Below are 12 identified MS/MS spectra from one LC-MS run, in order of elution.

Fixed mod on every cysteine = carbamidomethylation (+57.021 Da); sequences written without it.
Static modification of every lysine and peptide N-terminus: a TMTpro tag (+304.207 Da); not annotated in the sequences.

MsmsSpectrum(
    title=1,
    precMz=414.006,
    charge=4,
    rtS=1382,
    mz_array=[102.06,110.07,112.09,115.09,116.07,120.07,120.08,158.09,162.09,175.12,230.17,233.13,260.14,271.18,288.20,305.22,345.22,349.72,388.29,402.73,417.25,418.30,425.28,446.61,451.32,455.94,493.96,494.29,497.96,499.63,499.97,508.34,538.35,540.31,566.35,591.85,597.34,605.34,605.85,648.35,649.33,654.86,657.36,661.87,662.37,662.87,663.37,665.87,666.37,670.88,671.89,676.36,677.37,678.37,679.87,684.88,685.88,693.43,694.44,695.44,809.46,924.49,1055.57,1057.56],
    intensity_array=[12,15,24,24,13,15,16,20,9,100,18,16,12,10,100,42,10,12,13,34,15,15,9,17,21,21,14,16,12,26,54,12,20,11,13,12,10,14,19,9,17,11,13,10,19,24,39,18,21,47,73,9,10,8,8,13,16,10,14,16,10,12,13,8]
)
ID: LRDDKELR
Conf.: 99%
Elemental formula: C59[13C]14H127N17[15N]4O21; Bond coverage: 7 of 7
Peak labels:
y1 175.12
y2 288.20
y3 417.25
y4^2 425.28
y6^2 540.31
b1 418.30
b3^2 345.22
b4^2 402.73
b6^3 455.94
y1-17 158.09
y2-17 271.18
immonium E 102.06
immonium R-17 112.09
tag ion 305.22

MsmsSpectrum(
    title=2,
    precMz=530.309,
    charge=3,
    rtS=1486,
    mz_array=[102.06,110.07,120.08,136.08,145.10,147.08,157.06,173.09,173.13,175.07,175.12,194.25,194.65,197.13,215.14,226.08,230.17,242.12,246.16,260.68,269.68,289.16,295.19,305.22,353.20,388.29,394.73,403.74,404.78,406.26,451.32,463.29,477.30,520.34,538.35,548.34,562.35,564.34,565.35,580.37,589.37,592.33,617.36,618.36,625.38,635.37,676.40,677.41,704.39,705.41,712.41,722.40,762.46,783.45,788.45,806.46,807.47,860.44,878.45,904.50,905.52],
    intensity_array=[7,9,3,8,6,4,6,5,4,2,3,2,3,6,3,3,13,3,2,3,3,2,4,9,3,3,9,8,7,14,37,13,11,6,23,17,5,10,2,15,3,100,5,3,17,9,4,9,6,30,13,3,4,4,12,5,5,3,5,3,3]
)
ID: TGEITASSSK
Conf.: 99%
Elemental formula: C55[13C]14H119N13[15N]4O24; Bond coverage: 9 of 9
Peak labels:
y1 451.32
y2 538.35
y2^2 269.68
y3 625.38
y4 712.41
y5 783.45
b1 406.26
b2 463.29
b3 592.33
b4 705.41
b5 806.46
y2-18 520.34
y2-18^2 260.68
b5-18 788.45
a3 564.34
a4 677.41
internal TA-28 145.10
internal SS-28 147.08
internal SS-18 157.06
internal TA 173.09
internal SS 175.07
internal IT-18 197.13
internal IT 215.14
immonium E 102.06
tag ion 305.22

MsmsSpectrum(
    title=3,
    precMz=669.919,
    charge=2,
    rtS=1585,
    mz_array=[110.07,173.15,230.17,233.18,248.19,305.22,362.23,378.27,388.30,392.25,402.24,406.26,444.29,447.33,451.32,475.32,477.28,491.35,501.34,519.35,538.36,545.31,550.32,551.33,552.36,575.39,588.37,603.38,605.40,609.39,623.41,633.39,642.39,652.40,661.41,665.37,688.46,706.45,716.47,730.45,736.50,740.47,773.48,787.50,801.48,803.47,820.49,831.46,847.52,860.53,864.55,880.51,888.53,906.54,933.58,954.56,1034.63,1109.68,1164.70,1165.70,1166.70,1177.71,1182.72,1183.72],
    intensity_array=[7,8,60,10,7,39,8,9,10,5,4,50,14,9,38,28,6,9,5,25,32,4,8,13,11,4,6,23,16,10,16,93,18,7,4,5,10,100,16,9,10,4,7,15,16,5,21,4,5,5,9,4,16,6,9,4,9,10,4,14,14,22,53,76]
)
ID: TLNPASK
Conf.: 99%
Elemental formula: C47[13C]14H105N11[15N]4O17; Bond coverage: 6 of 6
Peak labels:
y1 451.32
y2 538.36
y3 609.39
y4 706.45
y5 820.49
y6 933.58
b1 406.26
b2 519.35
b3 633.39
b4 730.45
b5 801.48
y5-17 803.47
y5-17^2 402.24
b2-18 501.34
a1 378.27
a2 491.35
a3 605.40
a5 773.48
p-17^2 661.41
tag ion 305.22

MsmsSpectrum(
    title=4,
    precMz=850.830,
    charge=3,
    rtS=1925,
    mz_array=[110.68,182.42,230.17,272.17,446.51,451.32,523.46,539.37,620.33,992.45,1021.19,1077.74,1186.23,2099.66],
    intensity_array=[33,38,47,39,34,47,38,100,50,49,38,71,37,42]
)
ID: DAEEQDTVLPAPPKK
Conf.: 90%
Elemental formula: C95[13C]21H191N21[15N]6O35; Bond coverage: 4 of 14
Peak labels:
y1 451.32
y4 1077.74
y4^2 539.37
b3 620.33
b6 992.45

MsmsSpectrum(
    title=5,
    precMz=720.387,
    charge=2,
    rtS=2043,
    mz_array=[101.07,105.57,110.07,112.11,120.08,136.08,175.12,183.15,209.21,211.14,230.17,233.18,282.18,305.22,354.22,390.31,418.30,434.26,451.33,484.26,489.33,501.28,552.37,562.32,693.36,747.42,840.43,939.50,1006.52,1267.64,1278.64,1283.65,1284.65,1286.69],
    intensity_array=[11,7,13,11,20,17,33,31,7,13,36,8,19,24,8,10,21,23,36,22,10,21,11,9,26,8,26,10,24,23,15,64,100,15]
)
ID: EAGMFVPTQR
Conf.: 99%
Elemental formula: C57[13C]7H103N15[15N]2O18S; Bond coverage: 6 of 9
Peak labels:
y1 175.12
y4 501.28
y6 747.42
y9 1006.52
b1 434.26
b3 562.32
b4 693.36
b5 840.43
b6 939.50
y4-17 484.26
immonium Q 101.07
immonium F 120.08
tag ion 305.22

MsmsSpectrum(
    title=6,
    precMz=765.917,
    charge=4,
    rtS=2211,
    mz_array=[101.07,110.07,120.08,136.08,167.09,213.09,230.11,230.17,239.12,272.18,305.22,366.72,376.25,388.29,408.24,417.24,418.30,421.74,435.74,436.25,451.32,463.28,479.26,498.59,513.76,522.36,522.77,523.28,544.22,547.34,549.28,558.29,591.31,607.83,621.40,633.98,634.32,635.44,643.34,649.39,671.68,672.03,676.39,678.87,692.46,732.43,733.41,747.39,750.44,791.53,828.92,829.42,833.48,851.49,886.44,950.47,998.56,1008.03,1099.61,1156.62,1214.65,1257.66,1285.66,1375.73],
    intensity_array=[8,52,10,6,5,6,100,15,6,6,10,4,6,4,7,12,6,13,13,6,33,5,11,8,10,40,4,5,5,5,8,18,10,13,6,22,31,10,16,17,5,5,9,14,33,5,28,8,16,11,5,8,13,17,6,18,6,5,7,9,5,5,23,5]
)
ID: LEEGHSSAVAAHYNELQEVGLAK
Conf.: 99%
Elemental formula: C122[13C]14H216N32[15N]4O43; Bond coverage: 20 of 22
Peak labels:
y1 451.32
y2 522.36
y3 635.44
y4 692.46
y5 791.53
y21^2 1257.66
b1 418.30
b2 547.34
b3 676.39
b4 733.41
b5^2 435.74
b6^2 479.26
b7^2 522.77
b8^2 558.29
b9 1214.65
b9^2 607.83
b10 1285.66
b10^2 643.34
b11^2 678.87
b12^2 747.39
b12^3 498.59
b13^2 828.92
b15^2 950.47
b15^3 633.98
b16^3 671.68
b7-18^2 513.76
b8-18^2 549.28
internal HYNE 544.22
immonium Q 101.07
immonium H 110.07
immonium Y 136.08
tag ion 305.22
b15^3+i 634.32
b13^2+i 829.42

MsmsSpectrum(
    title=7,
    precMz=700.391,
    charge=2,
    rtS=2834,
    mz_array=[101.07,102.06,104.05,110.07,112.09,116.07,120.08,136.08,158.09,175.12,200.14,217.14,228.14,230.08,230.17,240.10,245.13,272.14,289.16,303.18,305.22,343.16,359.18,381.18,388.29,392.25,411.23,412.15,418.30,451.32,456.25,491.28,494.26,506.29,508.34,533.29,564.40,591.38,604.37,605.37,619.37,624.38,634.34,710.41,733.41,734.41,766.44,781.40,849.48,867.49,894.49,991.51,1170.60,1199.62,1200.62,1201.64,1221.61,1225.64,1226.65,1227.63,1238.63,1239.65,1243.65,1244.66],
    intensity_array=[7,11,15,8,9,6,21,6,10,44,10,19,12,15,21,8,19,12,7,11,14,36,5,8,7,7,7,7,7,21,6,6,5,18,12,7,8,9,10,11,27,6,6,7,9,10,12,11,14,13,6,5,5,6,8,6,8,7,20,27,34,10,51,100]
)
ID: SNIFTLMNR
Conf.: 99%
Elemental formula: C55[13C]7H103N15[15N]2O17S; Bond coverage: 7 of 8
Peak labels:
y1 175.12
y2 289.16
y4 533.29
y5 634.34
y6 781.40
y7 894.49
b1 392.25
b2 506.29
b3 619.37
b4 766.44
b5 867.49
b8 1225.64
y1-17 158.09
y2-17 272.14
y8-17 991.51
b5-18 849.48
a3 591.38
internal LMN 359.18
immonium M 104.05
immonium R-17 112.09
immonium F 120.08
tag ion 305.22

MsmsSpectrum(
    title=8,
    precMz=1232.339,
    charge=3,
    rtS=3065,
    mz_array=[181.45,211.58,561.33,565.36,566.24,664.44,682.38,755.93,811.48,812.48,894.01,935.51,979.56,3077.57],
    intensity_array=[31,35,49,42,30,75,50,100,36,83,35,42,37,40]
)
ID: GPDKDIEFIYTAPSSAVCGVSLDVGGK
Conf.: 90%
Elemental formula: C146[13C]21H267N33[15N]6O51S; Bond coverage: 8 of 26
Peak labels:
y3 565.36
y4 664.44
y7 979.56
b5^2 561.33
b7^2 682.38
b8^2 755.93
b9^2 812.48
b10^2 894.01
b11-18^2 935.51

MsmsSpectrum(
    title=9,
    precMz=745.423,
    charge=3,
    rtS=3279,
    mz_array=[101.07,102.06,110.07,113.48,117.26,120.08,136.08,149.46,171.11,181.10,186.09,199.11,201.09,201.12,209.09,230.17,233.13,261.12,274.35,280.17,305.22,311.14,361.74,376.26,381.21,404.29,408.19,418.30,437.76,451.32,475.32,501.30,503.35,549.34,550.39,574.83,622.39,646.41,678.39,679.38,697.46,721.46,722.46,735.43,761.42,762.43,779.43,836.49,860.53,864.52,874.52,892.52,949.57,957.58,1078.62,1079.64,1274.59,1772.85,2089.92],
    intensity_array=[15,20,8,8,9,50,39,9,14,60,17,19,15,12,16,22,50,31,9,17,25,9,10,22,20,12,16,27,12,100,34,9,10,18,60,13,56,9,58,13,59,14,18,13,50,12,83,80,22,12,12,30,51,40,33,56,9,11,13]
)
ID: LMETLGQAEPYFVK
Conf.: 99%
Elemental formula: C91[13C]14H166N18[15N]4O28S; Bond coverage: 10 of 13
Peak labels:
y1 451.32
y2 550.39
y3 697.46
y4 860.53
y5 957.58
b1 418.30
b2 549.34
b3 678.39
b4 779.43
b5 892.52
b4-18 761.42
internal LG 171.11
internal GQ 186.09
internal AE 201.09
internal PY-28 233.13
internal PY 261.12
internal PYF 408.19
immonium Q 101.07
immonium E 102.06
immonium F 120.08
immonium Y 136.08
tag ion 305.22

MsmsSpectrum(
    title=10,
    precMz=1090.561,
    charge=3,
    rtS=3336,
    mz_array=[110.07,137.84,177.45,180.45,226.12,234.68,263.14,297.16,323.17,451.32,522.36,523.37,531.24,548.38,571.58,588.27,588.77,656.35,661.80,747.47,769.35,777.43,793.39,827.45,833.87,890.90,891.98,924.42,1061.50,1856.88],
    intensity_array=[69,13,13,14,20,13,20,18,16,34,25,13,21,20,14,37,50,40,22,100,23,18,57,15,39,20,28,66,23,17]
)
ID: CVNDMHNFTNEILTWDLDPQAK
Conf.: 90%
Elemental formula: C131[13C]14H223N33[15N]4O44S2; Bond coverage: 10 of 21
Peak labels:
y1 451.32
y2 522.36
y4 747.47
b4 793.39
b5 924.42
b6 1061.50
b6^2 531.24
b7^2 588.27
b8^2 661.80
b10^2 769.35
b11^2 833.87
internal PQ 226.12
internal PQA 297.16
immonium H 110.07
b7^2+i 588.77

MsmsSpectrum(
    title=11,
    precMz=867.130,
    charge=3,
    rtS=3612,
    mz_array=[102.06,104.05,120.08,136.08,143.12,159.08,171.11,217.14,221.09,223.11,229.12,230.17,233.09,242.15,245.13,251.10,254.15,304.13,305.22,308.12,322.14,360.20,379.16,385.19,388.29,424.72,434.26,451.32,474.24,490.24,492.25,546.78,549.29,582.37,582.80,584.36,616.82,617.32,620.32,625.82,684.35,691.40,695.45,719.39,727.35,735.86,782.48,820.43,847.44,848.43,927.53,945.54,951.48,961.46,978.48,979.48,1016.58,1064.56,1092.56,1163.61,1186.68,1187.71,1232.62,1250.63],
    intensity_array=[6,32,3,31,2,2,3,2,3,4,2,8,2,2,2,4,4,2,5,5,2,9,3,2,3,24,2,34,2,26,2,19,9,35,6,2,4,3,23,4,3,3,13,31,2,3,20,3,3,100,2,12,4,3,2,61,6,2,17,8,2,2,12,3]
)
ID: EDAVEMLASYGLAYSLMK
Conf.: 99%
Elemental formula: C104[13C]14H189N21[15N]4O35S2; Bond coverage: 15 of 17
Peak labels:
y1 451.32
y3 695.45
y4 782.48
y5 945.54
y6 1016.58
y8 1186.68
b1 434.26
b2 549.29
b3 620.32
b4 719.39
b5 848.43
b6 979.48
b7 1092.56
b8 1163.61
b9 1250.63
y5-18 927.53
b6-18 961.46
b9-18 1232.62
a4 691.40
a6 951.48
a7 1064.56
internal AV-28 143.12
internal AS 159.08
internal AV 171.11
internal ML-28 217.14
internal YG 221.09
internal SY-28 223.11
internal VE 229.12
internal SY-18 233.09
internal GLA 242.15
internal ML 245.13
internal SY 251.10
internal ASY-18 304.13
internal SYG 308.12
internal ASY 322.14
internal ASYG 379.16
immonium E 102.06
immonium M 104.05
immonium Y 136.08
tag ion 305.22

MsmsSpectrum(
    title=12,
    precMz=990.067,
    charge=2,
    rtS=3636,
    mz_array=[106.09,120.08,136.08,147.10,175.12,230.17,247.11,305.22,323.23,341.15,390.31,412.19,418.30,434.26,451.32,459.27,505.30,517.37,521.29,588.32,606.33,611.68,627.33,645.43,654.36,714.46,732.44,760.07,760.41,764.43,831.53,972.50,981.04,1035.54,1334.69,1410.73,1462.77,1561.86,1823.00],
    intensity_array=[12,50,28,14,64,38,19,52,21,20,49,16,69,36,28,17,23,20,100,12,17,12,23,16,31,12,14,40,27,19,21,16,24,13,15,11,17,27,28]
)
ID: IVQSVIQTAVDQFAR
Conf.: 90%
Elemental formula: C82[13C]7H148N22[15N]2O26; Bond coverage: 6 of 14
Peak labels:
y1 175.12
y4 521.29
y13 1462.77
y14 1561.86
b1 418.30
b2 517.37
b3 645.43
b5 831.53
b4-18 714.46
a1 390.31
immonium F 120.08
tag ion 305.22

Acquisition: Sample organism: Mus musculus. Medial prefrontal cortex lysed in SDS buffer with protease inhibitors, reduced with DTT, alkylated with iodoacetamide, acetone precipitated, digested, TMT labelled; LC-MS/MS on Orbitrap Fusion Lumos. Recorded for this sample: material: medial prefrontal cortex. Proteins were cut into peptides with trypsin. Measured on Orbitrap Fusion Lumos.